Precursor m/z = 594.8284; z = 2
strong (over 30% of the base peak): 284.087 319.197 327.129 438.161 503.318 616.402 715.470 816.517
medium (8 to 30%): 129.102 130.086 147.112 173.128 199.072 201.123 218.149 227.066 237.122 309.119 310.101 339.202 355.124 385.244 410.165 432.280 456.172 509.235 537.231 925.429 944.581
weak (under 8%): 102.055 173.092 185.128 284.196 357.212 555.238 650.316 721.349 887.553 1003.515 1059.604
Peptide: EN[Deamidated]GATVIAITAK
Conf.: 0.99
Lower-ranked matches: none
Formula: C51H89N13O19
Bond coverage: 11 of 11
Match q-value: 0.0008
Taxon: Vibrio cholerae
Neutral mass: 1187.642 Da
Order taken from the database: none
Interpreted peaks: 102.055 [a1], 129.102 [y1-H2O], 130.086 [y1-NH3], 147.112 [y1], 173.092 [int. AT], 185.128 [int. IA], 201.123 [y2-NH3], 218.149 [y2], 227.066 [b2-H2O], 284.087 [b3-H2O], 284.196 [int. VIA], 319.197 [y3], 355.124 [b4-H2O], 357.212 [int. AITA], 385.244 [int. ATVI], 432.280 [y4], 456.172 [b5-H2O], 503.318 [y5], 555.238 [b6-H2O], 616.402 [y6], 715.470 [y7], 816.517 [y8], 887.553 [y9], 944.581 [y10], 1059.604 [y11]

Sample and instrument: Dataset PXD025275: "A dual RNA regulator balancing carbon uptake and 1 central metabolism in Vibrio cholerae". The specimen is from Vibrio cholerae O1 biovar El Tor str. N16961. Anti-FLAG co-immunoprecipitation from mid-log LB cultures; SP3 cleanup, reduction, alkylation, trypsin digestion; nanoLC on Acclaim PepMap C18 (50 cm) coupled to Q Exactive Plus; Proteome Discoverer SequestHT search. Recorded for this sample: material: cell lysate immunoprecipitate; genotype: wild type with SPA-tagged vcdP over-expression plasmid; treatment: anti-FLAG pull-down; medium: LB; time: mid-log phase. Enzymatic digestion was performed using trypsin. Fragmentation: HCD; instrument: Q Exactive Plus.